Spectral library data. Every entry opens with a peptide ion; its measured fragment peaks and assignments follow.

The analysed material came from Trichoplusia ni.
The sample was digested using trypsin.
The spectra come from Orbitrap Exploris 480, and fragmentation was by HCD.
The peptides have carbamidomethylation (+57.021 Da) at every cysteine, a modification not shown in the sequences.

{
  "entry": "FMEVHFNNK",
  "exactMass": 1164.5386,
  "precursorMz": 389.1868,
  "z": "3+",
  "peaks": [[120.081, 100, "F immonium"], [127.086, 3], [129.102, 15, "y1-H2O"], [130.065, 1], [130.086, 8, "y1-NH3"], [136.076, 4], [147.113, 18, "y1"], [158.096, 4], [166.061, 2], [173.092, 1], [183.112, 2], [188.074, 3], [201.123, 4], [203.118, 19], [209.092, 1], [212.103, 1], [215.139, 4], [220.108, 1], [226.118, 4], [233.095, 8, "ME-CO internal"], [235.144, 3], [237.134, 3, "VH internal"], [243.134, 3], [244.129, 2, "y2-NH3"], [251.121, 7, "a2"], [257.140, 2, "HF-CO internal"], [258.144, 3], [261.090, 10, "ME internal"], [261.156, 4, "y2"], [262.118, 1, "FN internal"], [263.139, 4], [276.155, 4], [285.134, 4, "HF internal"], [304.136, 2], [321.156, 2], [321.652, 1, "y5-NH3(2+)"], [323.134, 2], [330.166, 11, "y5(2+)"], [337.798, 2], [343.473, 1], [348.167, 3, "EVH-H2O internal"], [358.171, 2, "y3-NH3"], [358.208, 1], [366.177, 4, "EVH internal"], [368.134, 2], [368.463, 2], [373.810, 4], [374.137, 1], [375.198, 4, "y3"], [379.700, 3, "y6(2+)"], [399.178, 1, "HFN internal"], [409.185, 2], [416.724, 2], [435.216, 4, "y7-H2O(2+)"], [469.222, 1], [497.219, 1, "MEVH internal"], [505.239, 2, "y4-NH3"], [509.743, 4, "y8(2+)"], [522.266, 10, "y4"], [642.300, 2, "y5-NH3"], [644.288, 2, "b5"], [659.325, 9, "y5"], [758.397, 4, "y6"], [887.437, 2, "y7"]]
}
Confidence: 0.99

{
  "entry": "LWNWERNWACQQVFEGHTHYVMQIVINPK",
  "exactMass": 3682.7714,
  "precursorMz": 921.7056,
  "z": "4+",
  "peaks": [[120.081, 36, "F immonium"], [129.102, 24, "y1-H2O"], [130.065, 37], [132.081, 18], [133.043, 19, "C(cam) immonium"], [136.076, 14, "Y immonium"], [141.102, 94], [147.113, 29, "y1"], [158.092, 19], [159.091, 59, "W immonium"], [186.087, 39], [187.086, 25], [226.155, 16, "y2-H2O"], [244.165, 95, "y2"], [257.124, 51, "QQ internal"], [260.197, 20], [272.175, 65, "a2"], [289.097, 15, "CQ internal"], [300.170, 58, "b2"], [301.129, 18, "WN internal"], [328.161, 30], [341.181, 22, "y3-NH3"], [358.208, 49, "y3"], [414.214, 17, "b3"], [423.260, 24], [456.219, 13], [471.292, 28, "y4"], [570.360, 21, "y5"], [579.286, 20], [584.277, 17, "b8-H2O(2+)"], [595.342, 14], [666.323, 13], [683.349, 36], [683.446, 21, "y6"], [723.403, 14], [779.406, 14], [796.432, 27], [818.937, 14, "y14(2+)"], [852.446, 36], [909.520, 16], [923.483, 33], [942.547, 22, "y8"], [956.991, 54, "y16(2+)"], [999.482, 20, "b7"], [1006.524, 37, "y17(2+)"], [1029.165, 14], [1037.525, 100], [1041.621, 20, "y9"], [1062.039, 18, "y18-NH3(2+)"], [1070.551, 17, "y18(2+)"], [1091.196, 26], [1123.207, 18], [1128.877, 46, "y27(3+)"], [1134.594, 12], [1150.611, 79], [1185.560, 24, "b8"], [1204.675, 19, "y10"], [1214.597, 17, "y20(2+)"], [1249.679, 39], [1256.596, 44, "b9"], [1341.730, 19, "y11"], [1350.727, 45], [1351.753, 24], [1416.623, 15, "b10"]]
}
Confidence: 0.90

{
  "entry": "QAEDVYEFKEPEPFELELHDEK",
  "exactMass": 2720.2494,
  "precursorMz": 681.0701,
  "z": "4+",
  "peaks": [[120.081, 47, "F immonium"], [129.102, 100, "y1-H2O"], [136.076, 86, "Y immonium"], [147.113, 18, "y1"], [155.081, 69], [172.108, 28, "a2"], [182.092, 13, "b2-H2O"], [183.076, 37, "b2-NH3"], [187.107, 30], [199.107, 28, "EP-CO internal"], [200.102, 16, "b2"], [217.133, 38, "PF-CO internal"], [227.066, 12, "ED-H2O internal"], [227.102, 48, "EP internal"], [240.134, 15], [245.076, 38, "ED internal"], [245.128, 26, "PF internal"], [253.092, 19, "HD internal"], [258.145, 40, "y2-H2O"], [265.117, 15, "YE-CO internal"], [276.155, 38, "y2"], [276.171, 25, "FK internal"], [293.113, 35, "YE internal"], [312.119, 23, "b3-NH3"], [374.170, 32, "EPF internal"], [391.182, 33, "y3"], [405.212, 22, "EFK internal"], [426.161, 30, "b4-H2O"], [427.144, 61, "b4-NH3"], [442.228, 11, "y7(2+)"], [484.239, 20, "KEPE internal"], [495.218, 13, "ELHD internal"], [498.216, 20], [525.230, 32, "b5-H2O"], [526.212, 24, "b5-NH3"], [528.241, 60, "y4"], [534.255, 14, "EFKE internal"], [608.305, 12], [611.274, 23, "b10-H2O(2+)"], [628.811, 81, "y10(2+)"], [631.309, 24], [641.325, 52, "y5"], [688.292, 19, "b6-H2O"], [697.319, 23], [724.322, 48, "b12-H2O(2+)"], [741.858, 16, "y12(2+)"], [742.351, 18], [752.357, 14, "y6-H2O"], [760.353, 15], [770.367, 57, "y6"], [797.878, 12], [817.336, 34, "b7-H2O"], [883.451, 73, "y7"], [911.409, 22], [923.410, 17], [964.403, 22, "b8-H2O"], [981.460, 17], [994.486, 18, "y8-H2O"], [1012.494, 59, "y8"], [1159.560, 33, "y9"], [1222.529, 13, "b10-NH3"], [1256.615, 50, "y10"], [1482.704, 19, "y12"], [1483.713, 25, "y12+i"]]
}
Confidence: 0.99

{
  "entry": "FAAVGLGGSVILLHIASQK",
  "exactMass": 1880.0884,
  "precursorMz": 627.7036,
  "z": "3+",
  "peaks": [[120.081, 100, "F immonium"], [127.007, 5], [129.102, 28, "y1-H2O"], [130.086, 8, "y1-NH3"], [130.573, 4], [136.076, 8], [143.118, 46, "AV-CO internal"], [147.113, 18, "y1"], [171.113, 19, "AV internal"], [183.113, 6], [185.165, 6], [191.118, 54, "a2"], [219.112, 98, "b2"], [228.135, 22, "AVG internal"], [242.150, 6, "AAV internal"], [245.129, 6], [283.141, 11], [285.156, 5, "GLGG internal"], [290.150, 65, "b3"], [299.172, 12, "AAVG internal"], [301.151, 10, "GGSV internal"], [307.144, 9], [344.193, 6, "y3-H2O"], [361.225, 15, "a4"], [362.203, 12, "y3"], [389.220, 7, "b4"], [394.175, 12], [395.167, 5], [396.222, 6], [433.241, 19, "y4"], [453.245, 8], [477.317, 6, "ILLH internal"], [532.064, 5], [546.324, 13, "y5"], [573.882, 5], [590.400, 6], [623.343, 5], [633.384, 11, "y12(2+)"], [661.891, 30, "y13(2+)"], [683.383, 44, "y6"], [718.435, 12, "y14(2+)"], [726.403, 6], [746.945, 29, "y15(2+)"], [782.433, 6], [783.004, 6], [789.106, 7], [796.466, 36, "y7"], [796.988, 8], [832.002, 10, "y17(2+)"], [861.494, 5], [890.549, 7], [909.552, 41, "y8"], [1022.635, 44, "y9"], [1121.710, 10, "y10"], [1138.461, 5], [1266.756, 10], [1288.844, 6], [1322.776, 25, "y13"]]
}
Confidence: 0.99